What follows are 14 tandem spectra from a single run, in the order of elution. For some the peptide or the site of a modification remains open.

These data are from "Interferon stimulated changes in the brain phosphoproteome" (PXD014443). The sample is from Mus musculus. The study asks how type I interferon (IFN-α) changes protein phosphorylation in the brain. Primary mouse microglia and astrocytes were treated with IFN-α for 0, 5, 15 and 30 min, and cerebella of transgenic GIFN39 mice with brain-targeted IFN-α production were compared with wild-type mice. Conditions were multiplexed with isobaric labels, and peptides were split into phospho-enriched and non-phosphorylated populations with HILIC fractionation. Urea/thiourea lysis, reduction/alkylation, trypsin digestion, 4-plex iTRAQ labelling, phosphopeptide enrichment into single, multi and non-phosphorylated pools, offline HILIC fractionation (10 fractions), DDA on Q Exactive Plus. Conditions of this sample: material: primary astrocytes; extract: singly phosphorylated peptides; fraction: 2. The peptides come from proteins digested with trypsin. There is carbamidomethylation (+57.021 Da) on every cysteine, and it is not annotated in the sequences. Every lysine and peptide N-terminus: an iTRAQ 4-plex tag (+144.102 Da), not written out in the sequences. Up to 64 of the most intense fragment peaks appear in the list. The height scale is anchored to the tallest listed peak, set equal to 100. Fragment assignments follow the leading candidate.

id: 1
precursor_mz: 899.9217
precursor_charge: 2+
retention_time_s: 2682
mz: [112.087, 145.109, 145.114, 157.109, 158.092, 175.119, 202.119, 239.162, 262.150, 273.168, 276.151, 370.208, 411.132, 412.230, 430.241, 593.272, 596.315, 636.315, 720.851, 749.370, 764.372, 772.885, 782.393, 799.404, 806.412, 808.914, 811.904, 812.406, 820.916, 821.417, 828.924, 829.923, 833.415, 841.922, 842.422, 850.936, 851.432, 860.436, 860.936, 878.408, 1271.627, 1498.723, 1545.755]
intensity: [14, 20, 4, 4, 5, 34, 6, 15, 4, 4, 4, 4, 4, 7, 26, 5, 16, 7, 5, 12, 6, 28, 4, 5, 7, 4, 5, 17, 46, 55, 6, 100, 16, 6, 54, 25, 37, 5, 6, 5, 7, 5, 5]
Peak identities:
y(1)	175.119
y(2)	262.150
y(4)	430.241
b(1)	276.151
b(4)	593.272
b(5)	749.370
b(6)	878.408
y(1)-H2O	157.109
y(1)-NH3	158.092
y(4)-H2O	412.230
y(6)-H3PO4	596.315
b(10)-H3PO4	1271.627
b(10)-H3PO4++	636.315
parent-H3PO4++	850.936
imm(R-NH3)	112.087
whole tag	145.109
parent-H3PO4++ iso1	851.432
Candidates:
1) MTSERERAPS[Phospho]PASR (prob. 99%)
Calculated monoisotopic mass: 1797.8315 Da | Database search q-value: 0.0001 | Source protein: Serine/arginine repetitive matrix protein 2 (Srrm2, Q8BTI8) | Protein's organism: Mus musculus

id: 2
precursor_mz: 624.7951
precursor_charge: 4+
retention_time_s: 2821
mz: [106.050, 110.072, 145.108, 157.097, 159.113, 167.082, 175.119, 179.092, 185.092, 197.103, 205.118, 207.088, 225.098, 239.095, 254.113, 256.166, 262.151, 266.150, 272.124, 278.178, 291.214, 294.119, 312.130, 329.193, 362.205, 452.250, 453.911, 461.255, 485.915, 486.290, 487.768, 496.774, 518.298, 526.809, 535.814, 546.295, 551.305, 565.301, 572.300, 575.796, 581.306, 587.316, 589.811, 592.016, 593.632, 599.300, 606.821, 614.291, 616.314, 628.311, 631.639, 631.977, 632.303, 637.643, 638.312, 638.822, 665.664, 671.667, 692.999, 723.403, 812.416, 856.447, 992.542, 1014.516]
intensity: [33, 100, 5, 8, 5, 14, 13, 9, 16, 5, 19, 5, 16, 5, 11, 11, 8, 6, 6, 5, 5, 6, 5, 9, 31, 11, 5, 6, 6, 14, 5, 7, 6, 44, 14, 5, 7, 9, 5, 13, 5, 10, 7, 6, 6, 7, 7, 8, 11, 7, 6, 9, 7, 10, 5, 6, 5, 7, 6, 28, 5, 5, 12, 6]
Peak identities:
y(1)	106.050
y(2)	205.118
b(3)	486.290
b(10)++	614.291
b(6)-H3PO4	723.403
b(6)-H3PO4++	362.205
b(8)-H3PO4++	461.255
b(9)-H3PO4	992.542
b(9)-H3PO4++	496.774
b(10)-H3PO4++	565.301
b(11)-H3PO4++	638.822
int. SPS-H2O	254.113
int. SPS	272.124
int. SHS-H2O	294.119
int. SHS	312.130
imm(H)	110.072
whole tag	145.108
Candidates:
1) RGQPAS[Phospho]PTAHM[Oxidation]VSHSHSPSVVS (prob. 90%)
Calculated monoisotopic mass: 2495.1499 Da | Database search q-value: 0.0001 | Source protein: Transcription cofactor vestigial-like protein 4 (Vgll4, Q80V24) | Protein's organism: Mus musculus

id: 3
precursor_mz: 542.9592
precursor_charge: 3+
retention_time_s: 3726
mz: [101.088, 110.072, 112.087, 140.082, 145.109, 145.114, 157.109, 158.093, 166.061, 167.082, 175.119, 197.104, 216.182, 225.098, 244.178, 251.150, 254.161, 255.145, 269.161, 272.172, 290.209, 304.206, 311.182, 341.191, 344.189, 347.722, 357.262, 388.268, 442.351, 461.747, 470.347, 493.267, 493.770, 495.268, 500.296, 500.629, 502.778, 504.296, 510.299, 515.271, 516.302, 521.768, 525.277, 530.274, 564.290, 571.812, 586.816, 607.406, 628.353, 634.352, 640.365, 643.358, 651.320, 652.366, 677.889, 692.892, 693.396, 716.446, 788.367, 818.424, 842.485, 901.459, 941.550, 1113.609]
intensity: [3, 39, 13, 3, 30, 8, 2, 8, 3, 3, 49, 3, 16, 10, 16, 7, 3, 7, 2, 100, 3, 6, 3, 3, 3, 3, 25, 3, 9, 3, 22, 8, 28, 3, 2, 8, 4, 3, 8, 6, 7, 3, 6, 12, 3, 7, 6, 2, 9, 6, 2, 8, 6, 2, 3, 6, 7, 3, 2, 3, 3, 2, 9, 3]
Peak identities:
y(1)	175.119
y(2)	272.172
b(1)	244.178
b(2)	357.262
b(3)	470.347
b(4)	607.406
b(4)++	304.206
b(5)++	347.722
y(1)-H2O	157.109
y(1)-NH3	158.093
y(2)-H2O	254.161
y(2)-NH3	255.145
y(3)-H3PO4	341.191
y(5)-H3PO4	525.277
y(9)-H3PO4++	461.747
y(10)-H3PO4++	530.274
y(11)-H3PO4++	586.816
y(12)-H3PO4++	643.358
b(12)-H3PO4++	677.889
a(1)	216.182
a(3)	442.351
parent-H3PO4+++	510.299
int. HS-CO	197.104
int. HS	225.098
int. LH	251.150
int. PGR	311.182
int. PGRPS	495.268
imm(H)	110.072
imm(R-NH3)	112.087
whole tag	145.109
Candidates:
1) VLLHSPGRPSS[Phospho]PR (prob. 98%)
Calculated monoisotopic mass: 1625.8525 Da | Source protein: PDZ and LIM domain protein 2 (Pdlim2, Q8R1G6) | Protein's organism: Mus musculus

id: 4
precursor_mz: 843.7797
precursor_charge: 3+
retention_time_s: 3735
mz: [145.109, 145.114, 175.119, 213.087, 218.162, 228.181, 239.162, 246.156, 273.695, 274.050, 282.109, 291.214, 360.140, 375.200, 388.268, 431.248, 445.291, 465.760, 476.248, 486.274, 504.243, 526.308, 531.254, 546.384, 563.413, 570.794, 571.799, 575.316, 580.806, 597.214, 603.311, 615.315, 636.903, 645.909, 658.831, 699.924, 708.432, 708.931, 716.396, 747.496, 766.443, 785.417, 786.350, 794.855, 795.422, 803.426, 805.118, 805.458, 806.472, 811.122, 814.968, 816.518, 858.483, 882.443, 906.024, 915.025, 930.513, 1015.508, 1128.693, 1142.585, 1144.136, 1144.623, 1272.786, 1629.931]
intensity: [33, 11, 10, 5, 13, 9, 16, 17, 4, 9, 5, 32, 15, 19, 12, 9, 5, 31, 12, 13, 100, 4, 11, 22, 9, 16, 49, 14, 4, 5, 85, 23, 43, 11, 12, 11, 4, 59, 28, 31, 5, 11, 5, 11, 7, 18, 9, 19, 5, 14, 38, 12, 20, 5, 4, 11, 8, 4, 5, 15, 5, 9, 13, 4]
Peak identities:
y(1)	291.214
y(2)	563.413
y(4)	747.496
y(17)++	1142.585
b(1)	246.156
b(2)	375.200
b(3)	504.243
b(4)	603.311
b(5)	716.396
b(6)	803.426
b(8)	1015.508
y(2)-NH3	546.384
y(2)-NH3++	273.695
y(5)-H3PO4	816.518
y(8)-H3PO4++	636.903
y(10)-H3PO4++	708.931
y(11)-H3PO4++	766.443
y(12)-H3PO4++	814.968
y(13)-H3PO4++	858.483
y(14)-H3PO4++	915.025
b(6)-H2O	785.417
a(1)	218.162
a(3)	476.248
a(4)	575.316
parent-H3PO4+++	811.122
int. PD	213.087
whole tag	145.109
Candidates:
1) TEEVLSPDGSPSKS[Phospho]PSKK (prob. 70%)
2) TEEVLSPDGS[Phospho]PSKSPSKK (prob. 20%)
3) TEEVLSPDGSPS[Phospho]KSPSKK (prob. 5%)
Source protein: Gamma-adducin (Add3, Q9QYB5) | Protein's organism: Mus musculus

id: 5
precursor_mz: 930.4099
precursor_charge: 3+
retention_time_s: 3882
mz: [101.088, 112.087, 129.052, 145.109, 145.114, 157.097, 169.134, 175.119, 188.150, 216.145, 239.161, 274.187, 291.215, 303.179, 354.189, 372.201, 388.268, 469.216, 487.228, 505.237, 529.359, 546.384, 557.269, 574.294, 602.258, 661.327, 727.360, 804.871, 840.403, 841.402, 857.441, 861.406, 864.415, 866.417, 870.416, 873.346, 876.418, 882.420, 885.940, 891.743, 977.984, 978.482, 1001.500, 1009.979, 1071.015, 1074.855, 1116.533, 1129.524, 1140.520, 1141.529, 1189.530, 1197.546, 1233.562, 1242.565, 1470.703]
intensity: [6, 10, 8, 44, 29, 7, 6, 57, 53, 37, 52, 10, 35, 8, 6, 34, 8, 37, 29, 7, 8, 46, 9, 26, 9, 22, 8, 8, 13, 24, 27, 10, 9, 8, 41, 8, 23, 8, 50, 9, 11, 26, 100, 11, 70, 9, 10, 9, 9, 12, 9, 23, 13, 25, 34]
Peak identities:
y(1)	175.119
y(5)	574.294
y(6)	661.327
y(8)	857.441
y(10)	1001.500
y(11)	1116.533
y(15)	1470.703
y(20)++	1009.979
b(1)	216.145
b(2)	303.179
y(5)-NH3	557.269
y(15)-NH3++	727.360
y(20)-CH4SO++	977.984
b(3)-H3PO4	372.201
b(4)-H3PO4	487.228
a(1)	188.150
imm(R-NH3)	112.087
whole tag	145.109
Candidates:
1) ASS[Phospho]DGEGTM[Oxidation]SRPASVDGSPVSPSTNR (prob. 85%)
2) other (prob. 15%)
Calculated monoisotopic mass: 2788.2093 Da | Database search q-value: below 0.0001 | Source protein: Insulin receptor substrate 1 (Irs1, P35569) | Protein's organism: Mus musculus

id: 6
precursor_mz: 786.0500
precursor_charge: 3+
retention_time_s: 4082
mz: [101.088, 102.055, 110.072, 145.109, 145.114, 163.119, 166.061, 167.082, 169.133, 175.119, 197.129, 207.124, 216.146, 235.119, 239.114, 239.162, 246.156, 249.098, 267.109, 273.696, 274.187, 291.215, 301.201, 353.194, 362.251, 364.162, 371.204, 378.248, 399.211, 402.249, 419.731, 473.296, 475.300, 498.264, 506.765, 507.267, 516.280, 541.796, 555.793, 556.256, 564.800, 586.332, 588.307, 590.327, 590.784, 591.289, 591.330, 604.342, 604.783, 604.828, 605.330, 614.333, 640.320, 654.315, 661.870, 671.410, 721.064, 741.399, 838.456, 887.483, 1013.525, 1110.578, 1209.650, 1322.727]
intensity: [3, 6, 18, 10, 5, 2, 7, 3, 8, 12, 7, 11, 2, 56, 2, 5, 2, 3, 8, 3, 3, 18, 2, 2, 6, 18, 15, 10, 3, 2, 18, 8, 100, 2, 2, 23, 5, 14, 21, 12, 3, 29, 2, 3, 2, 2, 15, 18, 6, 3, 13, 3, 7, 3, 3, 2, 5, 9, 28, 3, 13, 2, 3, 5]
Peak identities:
y(1)	291.215
y(2)	378.248
y(3)	475.300
y(4)	604.342
y(5)	741.399
y(5)++	371.204
y(6)	838.456
y(6)++	419.731
b(1)	216.146
y(1)-NH3	274.187
y(4)-H2O	586.332
b(3)-H3PO4	399.211
b(4)-H3PO4	671.410
b(6)-H3PO4	887.483
b(8)-H3PO4++	556.256
b(9)-H3PO4++	604.783
b(10)-H3PO4++	654.315
int. PV-CO	169.133
int. PV	197.129
int. PH-CO	207.124
int. PH	235.119
int. HE-CO	239.114
int. HE-H2O	249.098
int. HE	267.109
int. PHE	364.162
imm(E)	102.055
imm(H)	110.072
whole tag	145.109
Candidates:
1) ANS[Phospho]KSEGS[Phospho]PVLPHEPSK (prob. 80%)
2) ANSKS[Phospho]EGS[Phospho]PVLPHEPSK (prob. 15%)
Source protein: Traf2 and NCK-interacting protein kinase (Tnik, P83510) | Protein's organism: Mus musculus

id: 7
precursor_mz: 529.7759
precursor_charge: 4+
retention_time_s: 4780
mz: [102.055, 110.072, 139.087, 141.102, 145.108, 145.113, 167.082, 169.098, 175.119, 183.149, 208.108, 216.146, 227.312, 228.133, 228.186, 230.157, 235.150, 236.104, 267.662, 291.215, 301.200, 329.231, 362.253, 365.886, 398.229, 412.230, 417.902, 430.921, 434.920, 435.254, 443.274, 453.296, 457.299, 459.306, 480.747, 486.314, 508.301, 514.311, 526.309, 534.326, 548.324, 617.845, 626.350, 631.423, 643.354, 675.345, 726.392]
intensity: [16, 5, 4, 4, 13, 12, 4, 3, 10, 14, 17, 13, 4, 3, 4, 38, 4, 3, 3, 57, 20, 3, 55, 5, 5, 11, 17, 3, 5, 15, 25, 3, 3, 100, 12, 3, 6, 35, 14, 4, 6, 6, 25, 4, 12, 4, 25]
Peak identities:
y(1)	291.215
y(2)	362.253
y(3)	459.306
y(3)++	230.157
b(1)	216.146
b(2)	329.231
b(3)	443.274
b(4)	514.311
b(5)	643.354
b(6)-H3PO4	726.392
b(8)-H3PO4++	548.324
b(10)-H3PO4++	675.345
a(4)	486.314
int. PA-CO	141.102
int. PA	169.098
int. LN	228.133
imm(E)	102.055
whole tag	145.108
Candidates:
1) ALNAET[Phospho]PKSS[Phospho]PLPAK (prob. 80%)
2) ALNAET[Phospho]PKS[Phospho]SPLPAK (prob. 15%)
Source protein: 7SK snRNA methylphosphate capping enzyme (Mepce, Q8K3A9) | Protein's organism: Mus musculus

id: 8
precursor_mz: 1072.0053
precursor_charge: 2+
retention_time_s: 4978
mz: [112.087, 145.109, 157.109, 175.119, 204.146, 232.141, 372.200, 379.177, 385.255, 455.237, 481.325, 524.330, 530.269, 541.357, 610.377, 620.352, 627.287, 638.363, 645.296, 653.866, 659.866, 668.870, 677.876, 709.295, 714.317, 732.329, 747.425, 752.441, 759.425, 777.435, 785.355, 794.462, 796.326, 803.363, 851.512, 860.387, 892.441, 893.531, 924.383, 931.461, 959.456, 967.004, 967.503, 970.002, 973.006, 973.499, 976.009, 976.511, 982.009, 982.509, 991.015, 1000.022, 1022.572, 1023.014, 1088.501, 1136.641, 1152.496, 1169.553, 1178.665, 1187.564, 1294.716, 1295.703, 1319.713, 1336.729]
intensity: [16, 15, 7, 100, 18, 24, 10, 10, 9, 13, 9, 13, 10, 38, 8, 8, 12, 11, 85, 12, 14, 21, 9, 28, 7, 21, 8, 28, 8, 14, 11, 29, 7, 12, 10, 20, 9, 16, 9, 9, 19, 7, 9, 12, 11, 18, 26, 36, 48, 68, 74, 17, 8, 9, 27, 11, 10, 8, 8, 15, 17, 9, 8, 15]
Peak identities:
y(1)	175.119
y(4)	541.357
y(7)	892.441
b(1)	232.141
b(2)	379.177
b(6)	709.295
b(7)	796.326
b(9)	924.383
b(11)	1152.496
y(1)-H2O	157.109
y(4)-NH3	524.330
y(5)-H3PO4	610.377
y(7)-H3PO4	794.462
y(8)-H3PO4	893.531
y(8)-H2O	973.499
y(9)-H3PO4	1022.572
y(11)-H3PO4	1178.665
y(13)-H3PO4	1336.729
y(13)-H3PO4++	668.870
b(3)-CH4SO	372.200
b(5)-CH4SO	530.269
b(6)-CH4SO	645.296
b(7)-CH4SO	732.329
b(8)-CH4SO	803.363
b(9)-CH4SO	860.387
b(10)-CH4SO	959.456
b(11)-CH4SO	1088.501
b(12)-CH4SO	1187.564
a(1)	204.146
parent-H3PO4++	1023.014
imm(R-NH3)	112.087
whole tag	145.109
Candidates:
1) SM[Oxidation]GTGDSAGVEVPSS[Phospho]PLRR (prob. 98%)
Calculated monoisotopic mass: 2141.9898 Da | Source protein: Zinc finger C3HC-type protein 1 (Zc3hc1, Q80YV2) | Protein's organism: Mus musculus

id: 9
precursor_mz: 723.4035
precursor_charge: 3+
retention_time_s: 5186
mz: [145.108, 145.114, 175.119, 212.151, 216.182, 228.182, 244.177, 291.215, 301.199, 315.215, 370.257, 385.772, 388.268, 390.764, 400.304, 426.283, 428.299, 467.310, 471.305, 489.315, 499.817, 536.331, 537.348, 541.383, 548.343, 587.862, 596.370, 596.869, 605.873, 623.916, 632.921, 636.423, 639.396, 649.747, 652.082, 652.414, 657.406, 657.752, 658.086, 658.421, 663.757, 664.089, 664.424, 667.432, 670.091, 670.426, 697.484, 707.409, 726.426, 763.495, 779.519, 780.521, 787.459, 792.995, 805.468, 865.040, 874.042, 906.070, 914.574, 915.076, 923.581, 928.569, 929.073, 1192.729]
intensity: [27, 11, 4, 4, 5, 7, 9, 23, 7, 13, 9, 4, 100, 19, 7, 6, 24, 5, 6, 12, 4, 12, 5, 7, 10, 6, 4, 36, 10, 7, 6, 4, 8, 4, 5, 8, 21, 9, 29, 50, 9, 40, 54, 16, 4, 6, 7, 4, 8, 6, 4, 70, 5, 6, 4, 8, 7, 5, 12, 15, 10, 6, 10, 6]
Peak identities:
y(1)	291.215
y(2)	388.268
y(3)	489.315
y(5)	657.406
b(1)	244.177
b(2)	315.215
b(3)	428.299
b(4)	541.383
b(5)	697.484
y(2)-H2O	370.257
y(3)-H2O	471.305
y(5)-H2O	639.396
y(6)-H3PO4	726.426
y(7)-H3PO4++	499.817
y(8)-H3PO4++	548.343
y(9)-H3PO4	1192.729
y(9)-H3PO4++	596.869
b(6)-H3PO4	780.521
b(6)-H3PO4++	390.764
b(9)-H3PO4++	623.916
b(10)-H3PO4++	707.409
a(1)	216.182
a(3)	400.304
int. PPK	467.310
whole tag	145.108
Candidates:
1) VAIIRT[Phospho]PPKS[Phospho]PATPK (prob. 98%)
Calculated monoisotopic mass: 2167.1897 Da | Source protein: Microtubule-associated protein 2 (Map2, P20357) | Protein's organism: Mus musculus

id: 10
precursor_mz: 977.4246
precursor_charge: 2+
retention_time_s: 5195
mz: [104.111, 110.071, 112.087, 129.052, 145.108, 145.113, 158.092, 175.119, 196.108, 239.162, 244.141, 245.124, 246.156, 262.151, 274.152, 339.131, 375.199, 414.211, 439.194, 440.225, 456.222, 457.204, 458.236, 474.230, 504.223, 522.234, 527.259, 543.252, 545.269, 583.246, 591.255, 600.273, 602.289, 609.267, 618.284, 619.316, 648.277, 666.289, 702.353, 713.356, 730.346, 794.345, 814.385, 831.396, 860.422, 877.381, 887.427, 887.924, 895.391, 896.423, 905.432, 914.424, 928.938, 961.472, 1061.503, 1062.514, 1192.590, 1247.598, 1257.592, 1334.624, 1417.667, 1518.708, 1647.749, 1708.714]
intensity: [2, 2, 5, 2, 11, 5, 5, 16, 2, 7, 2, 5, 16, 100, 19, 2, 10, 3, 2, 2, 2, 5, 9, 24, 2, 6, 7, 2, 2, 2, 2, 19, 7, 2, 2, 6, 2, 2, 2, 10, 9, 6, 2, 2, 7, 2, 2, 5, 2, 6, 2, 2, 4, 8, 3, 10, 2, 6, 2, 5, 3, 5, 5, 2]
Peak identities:
y(1)	175.119
y(2)	262.151
y(4)	474.230
b(1)	274.152
b(2)	375.199
b(3)	522.234
b(4)	609.267
b(5)	666.289
b(6)	794.345
b(7)	895.391
y(1)-NH3	158.092
y(2)-H2O	244.141
y(2)-NH3	245.124
y(4)-H2O	456.222
y(4)-NH3	457.204
y(5)-H3PO4	543.252
y(6)-H3PO4	600.273
y(7)-H3PO4	713.356
y(8)-H3PO4	860.422
y(9)-H3PO4	961.472
y(10)-H3PO4	1062.514
y(12)-H3PO4	1247.598
y(13)-H3PO4	1334.624
b(3)-CH4SO	458.236
b(3)-H2O	504.223
b(4)-CH4SO	545.269
b(4)-H2O	591.255
b(5)-CH4SO	602.289
b(5)-H2O	648.277
b(6)-CH4SO	730.346
b(7)-CH4SO	831.396
b(7)-H2O	877.381
b(10)-CH4SO	1192.590
a(1)	246.156
imm(R-NH3)	112.087
whole tag	145.108
Candidates:
1) ETM[Oxidation]SGQTTFLGS[Phospho]PDSR (prob. 99%)
Calculated monoisotopic mass: 1952.8309 Da

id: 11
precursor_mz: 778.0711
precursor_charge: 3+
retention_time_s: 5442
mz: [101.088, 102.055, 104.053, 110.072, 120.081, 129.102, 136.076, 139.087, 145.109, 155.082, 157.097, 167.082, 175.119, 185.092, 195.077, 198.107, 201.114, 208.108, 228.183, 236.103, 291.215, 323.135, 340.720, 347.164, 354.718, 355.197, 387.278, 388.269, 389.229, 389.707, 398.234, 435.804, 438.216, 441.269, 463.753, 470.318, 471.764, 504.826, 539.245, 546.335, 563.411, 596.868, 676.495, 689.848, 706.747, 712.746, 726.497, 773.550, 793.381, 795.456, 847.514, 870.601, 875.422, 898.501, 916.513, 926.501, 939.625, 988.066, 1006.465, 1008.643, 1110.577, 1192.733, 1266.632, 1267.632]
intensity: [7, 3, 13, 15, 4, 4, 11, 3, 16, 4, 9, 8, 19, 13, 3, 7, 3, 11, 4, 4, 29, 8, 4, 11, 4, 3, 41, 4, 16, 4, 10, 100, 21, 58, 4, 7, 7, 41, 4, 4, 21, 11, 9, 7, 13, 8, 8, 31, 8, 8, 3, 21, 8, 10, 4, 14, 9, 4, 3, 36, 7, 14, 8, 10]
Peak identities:
y(1)	291.215
y(2)	563.411
y(3)	676.495
y(4)	773.550
y(4)++	387.278
y(5)	870.601
y(5)++	435.804
b(3)	539.245
b(5)++	347.164
y(6)-H3PO4	939.625
y(6)-H3PO4++	470.318
b(3)-H3PO4	441.269
b(6)-H3PO4++	354.718
b(7)-H3PO4	795.456
b(7)-H2O	875.422
b(7)-H3PO4++	398.234
b(7)-H2O++	438.216
b(8)-H3PO4	926.501
b(8)-H2O	1006.465
b(8)-H3PO4++	463.753
b(10)-H3PO4	1110.577
int. PG	155.082
int. PS-CO	157.097
int. PS-H2O	167.082
int. PS	185.092
int. PGLS	355.197
imm(M)	104.053
whole tag	145.109
Candidates:
1) RAS[Phospho]PGLSMPSSS[Phospho]PPIKK (prob. 95%)
Calculated monoisotopic mass: 2331.1788 Da | Source protein: Krueppel-like factor 3 (Klf3, Q60980) | Protein's organism: Mus musculus

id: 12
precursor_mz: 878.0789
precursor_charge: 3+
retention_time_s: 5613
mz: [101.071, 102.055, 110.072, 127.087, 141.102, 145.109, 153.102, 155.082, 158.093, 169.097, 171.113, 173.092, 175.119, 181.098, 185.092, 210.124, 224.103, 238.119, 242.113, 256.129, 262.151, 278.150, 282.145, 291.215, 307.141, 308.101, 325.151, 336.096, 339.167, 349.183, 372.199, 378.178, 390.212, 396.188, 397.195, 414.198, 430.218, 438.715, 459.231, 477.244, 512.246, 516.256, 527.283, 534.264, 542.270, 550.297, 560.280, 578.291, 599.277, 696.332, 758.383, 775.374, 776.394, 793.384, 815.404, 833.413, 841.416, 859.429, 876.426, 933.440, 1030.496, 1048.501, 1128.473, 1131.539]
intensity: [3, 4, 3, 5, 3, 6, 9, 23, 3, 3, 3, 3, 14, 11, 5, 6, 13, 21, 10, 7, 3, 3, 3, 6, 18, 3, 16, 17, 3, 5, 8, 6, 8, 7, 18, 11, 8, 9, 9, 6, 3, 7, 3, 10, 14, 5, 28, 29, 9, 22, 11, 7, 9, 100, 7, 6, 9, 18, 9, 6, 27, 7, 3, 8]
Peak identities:
y(1)	175.119
y(2)	262.151
y(3)	349.183
y(4)	512.246
y(5)	599.277
y(6)	696.332
y(7)	793.384
y(7)++	397.195
y(10)	1128.473
b(3)	390.212
b(4)	477.244
b(5)	578.291
b(7)	776.394
y(1)-NH3	158.093
y(7)-H2O	775.374
y(8)-H3PO4	876.426
y(8)-H3PO4++	438.715
y(9)-H3PO4	933.440
y(10)-H3PO4	1030.496
y(11)-H3PO4	1131.539
b(3)-H2O	372.199
b(4)-H2O	459.231
b(5)-H2O	560.280
b(7)-H2O	758.383
b(8)-H2O	859.429
a(5)	550.297
int. PG-CO	127.087
int. PG	155.082
int. TA	173.092
int. PS	185.092
int. PGS-H2O	224.103
int. TPG-H2O	238.119
int. PGS	242.113
int. TPG	256.129
int. PPS	282.145
int. PGT[Phospho]	336.096
int. PGSTA	414.198
int. PGSTAI	527.283
whole tag	145.109
Candidates:
1) SGTSTPTTPGSTAITPGT[Phospho]PPSYSSR (prob. 99%)
Calculated monoisotopic mass: 2631.2187 Da | Source protein: Microtubule-associated protein 2 (Map2, P20357) | Protein's organism: Mus musculus

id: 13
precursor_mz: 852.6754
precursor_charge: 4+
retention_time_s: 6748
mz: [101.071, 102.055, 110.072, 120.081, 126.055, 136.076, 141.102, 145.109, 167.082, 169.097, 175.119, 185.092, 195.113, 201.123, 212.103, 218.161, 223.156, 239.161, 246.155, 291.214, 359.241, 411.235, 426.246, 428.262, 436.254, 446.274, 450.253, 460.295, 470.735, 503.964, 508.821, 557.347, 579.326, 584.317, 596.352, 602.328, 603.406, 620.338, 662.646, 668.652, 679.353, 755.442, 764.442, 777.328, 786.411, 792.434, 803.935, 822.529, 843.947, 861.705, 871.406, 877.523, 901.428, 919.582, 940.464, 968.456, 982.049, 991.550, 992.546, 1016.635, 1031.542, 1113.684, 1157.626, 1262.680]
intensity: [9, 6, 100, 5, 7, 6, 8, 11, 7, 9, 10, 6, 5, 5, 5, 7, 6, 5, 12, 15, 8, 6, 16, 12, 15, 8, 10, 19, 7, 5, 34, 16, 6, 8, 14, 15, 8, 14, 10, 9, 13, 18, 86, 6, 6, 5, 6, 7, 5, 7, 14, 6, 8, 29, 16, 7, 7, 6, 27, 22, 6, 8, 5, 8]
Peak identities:
y(1)	291.214
y(5)	822.529
y(6)	919.582
y(6)++	460.295
y(7)	1016.635
y(7)++	508.821
y(8)	1113.684
y(8)++	557.347
b(1)	246.155
b(2)	359.241
b(3)	446.274
b(5)	620.338
y(17)-H3PO4++	992.546
b(3)-H2O	428.262
b(5)-H2O	602.328
b(7)-H3PO4	786.411
a(1)	218.161
int. PGG	212.103
imm(E)	102.055
imm(F)	120.081
whole tag	145.109
Candidates:
1) TISSSPS[Phospho]IESLPGGREFTGS[Phospho]PPPSATKK (prob. 55%)
2) TISSSPS[Phospho]IESLPGGREFT[Phospho]GSPPPSATKK (prob. 10%)
3) TISSS[Phospho]PSIESLPGGREFTGS[Phospho]PPPSATKK (prob. 10%)
4) TISSSPSIES[Phospho]LPGGREFTGS[Phospho]PPPSATKK (prob. 5%)
5) other (prob. 20%)

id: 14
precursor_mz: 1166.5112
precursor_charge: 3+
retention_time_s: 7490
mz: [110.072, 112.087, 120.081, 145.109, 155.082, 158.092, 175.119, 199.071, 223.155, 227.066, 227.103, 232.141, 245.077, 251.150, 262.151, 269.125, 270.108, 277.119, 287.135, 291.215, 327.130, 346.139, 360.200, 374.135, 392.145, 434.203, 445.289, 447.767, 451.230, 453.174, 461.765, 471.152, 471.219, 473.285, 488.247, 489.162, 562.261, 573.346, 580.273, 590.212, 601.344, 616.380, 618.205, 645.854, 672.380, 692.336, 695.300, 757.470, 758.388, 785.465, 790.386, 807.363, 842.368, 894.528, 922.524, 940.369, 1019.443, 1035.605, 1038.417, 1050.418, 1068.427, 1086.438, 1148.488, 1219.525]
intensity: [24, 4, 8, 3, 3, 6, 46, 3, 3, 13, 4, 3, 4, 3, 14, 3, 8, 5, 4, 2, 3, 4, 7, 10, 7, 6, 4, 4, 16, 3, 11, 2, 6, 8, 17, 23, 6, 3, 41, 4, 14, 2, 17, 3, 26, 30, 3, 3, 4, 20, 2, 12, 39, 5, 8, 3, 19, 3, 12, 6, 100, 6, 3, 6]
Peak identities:
y(1)	175.119
y(2)	262.151
y(4)	488.247
y(6)	692.336
y(7)	807.363
y(9)	1019.443
y(10)	1148.488
y(11)	1219.525
b(1)	232.141
b(2)	360.200
b(3)	473.285
b(4)	601.344
b(5)	672.380
b(6)	785.465
b(7)	922.524
b(7)++	461.765
b(8)	1035.605
y(1)-NH3	158.092
y(4)-NH3	471.219
a(3)	445.289
a(4)	573.346
a(6)	757.470
a(7)	894.528
int. GP	155.082
int. LH-CO	223.155
int. EP	227.103
int. LH	251.150
int. PGD	270.108
int. GPGD	327.130
imm(H)	110.072
imm(R-NH3)	112.087
imm(F)	120.081
whole tag	145.109
Candidates:
1) SQLQALHIGM[Oxidation]DSSSIGS[Phospho]GPGDAEPDDGFPESR (prob. 35%)
2) SQLQALHIGM[Oxidation]DS[Phospho]SSIGSGPGDAEPDDGFPESR (prob. 20%)
3) SQLQALHIGM[Oxidation]DSS[Phospho]SIGSGPGDAEPDDGFPESR (prob. 20%)
4) SQLQALHIGM[Oxidation]DSSS[Phospho]IGSGPGDAEPDDGFPESR (prob. 20%)
Source protein: Rho-associated protein kinase 2 (Rock2, P70336) | Protein's organism: Mus musculus